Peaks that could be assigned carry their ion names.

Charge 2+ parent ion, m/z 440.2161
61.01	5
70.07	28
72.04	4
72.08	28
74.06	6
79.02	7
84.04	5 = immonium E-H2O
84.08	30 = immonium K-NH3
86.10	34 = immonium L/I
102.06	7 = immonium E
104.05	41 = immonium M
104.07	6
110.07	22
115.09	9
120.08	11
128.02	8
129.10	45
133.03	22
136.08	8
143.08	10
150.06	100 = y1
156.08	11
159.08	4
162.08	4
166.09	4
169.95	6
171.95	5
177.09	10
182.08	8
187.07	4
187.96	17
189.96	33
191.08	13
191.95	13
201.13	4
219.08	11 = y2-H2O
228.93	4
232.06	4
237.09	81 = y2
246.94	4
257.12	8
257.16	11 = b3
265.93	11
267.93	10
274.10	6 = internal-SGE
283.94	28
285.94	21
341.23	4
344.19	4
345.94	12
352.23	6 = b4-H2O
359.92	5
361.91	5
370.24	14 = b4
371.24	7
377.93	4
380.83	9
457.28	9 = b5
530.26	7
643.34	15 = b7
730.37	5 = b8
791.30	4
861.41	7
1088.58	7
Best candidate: AGKISGESM
Posterior probability: 99%
Other candidates: none close
Mods: none
Calculated monoisotopic mass: 878.4168 Da
Share of listed intensity explained: 42%
Measured neutral mass: 878.418 Da
Stretches of unproven order: A1-K3, G6-E7

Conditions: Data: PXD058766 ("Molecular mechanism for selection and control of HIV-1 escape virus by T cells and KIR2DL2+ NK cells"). Species in the dataset: Homo sapiens and Human immunodeficiency virus 1. Experimental condition: strain: CD4.221-C*12:02; material: B lymphoblastoid cells; treatment: HIV-1 NL4-3 PolV472A infection; genotype: virus Pol V472A mutant; time: 3 days post infection; extract: HLA class I peptides (W6/32 immunoprecipitation); fraction: odd fraction pool. No protease was used to prepare these peptides. Acquisition instrument: Q Exactive HF.